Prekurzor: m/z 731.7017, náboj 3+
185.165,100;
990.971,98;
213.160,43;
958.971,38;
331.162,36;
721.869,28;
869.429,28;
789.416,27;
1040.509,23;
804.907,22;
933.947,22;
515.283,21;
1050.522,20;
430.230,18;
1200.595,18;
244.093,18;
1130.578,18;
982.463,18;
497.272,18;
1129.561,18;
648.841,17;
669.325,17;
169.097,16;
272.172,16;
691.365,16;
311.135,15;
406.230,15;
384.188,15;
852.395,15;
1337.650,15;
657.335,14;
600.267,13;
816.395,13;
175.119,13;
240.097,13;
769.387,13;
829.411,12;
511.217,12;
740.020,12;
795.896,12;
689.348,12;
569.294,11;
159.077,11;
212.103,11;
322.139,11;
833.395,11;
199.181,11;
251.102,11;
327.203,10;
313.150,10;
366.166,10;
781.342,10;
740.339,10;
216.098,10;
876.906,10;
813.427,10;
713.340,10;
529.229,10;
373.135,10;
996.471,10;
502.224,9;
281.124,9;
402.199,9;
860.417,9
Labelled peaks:
406.230  y4
569.294  y5
829.411  y7
1129.561  y10
1200.595  y11
1337.650  y12
669.325  y12²⁺
769.387  y14²⁺
804.907  y15²⁺
869.429  y16²⁺
933.947  y17²⁺
990.971  y18²⁺
1040.509  y19²⁺
213.160  b2
327.203  b3
795.896  y15-H2O²⁺
860.417  y16-H2O²⁺
958.971  y18-CH4SO²⁺
982.463  y18-NH3²⁺
185.165  a2
159.077  internal AS
216.098  internal NE-CO
244.093  internal NE
251.102  internal YS
373.135  internal NEE
Suggested sequence: IVNEEASLHASNVM[Oxidation]LYSTAK
Match confidence: high
Other possibilities: none in contention
Modified residues: oxidation on M14
Share of listed intensity explained: 52%
Backbone bonds with an ion: 12 of 19
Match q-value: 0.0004

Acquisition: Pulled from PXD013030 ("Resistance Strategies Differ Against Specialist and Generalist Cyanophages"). The sample: organism: Synechococcus; treatment: cyanophage infection. Protease for the digest: trypsin. Spectra were acquired by HCD fragmentation; the instrument was Q Exactive.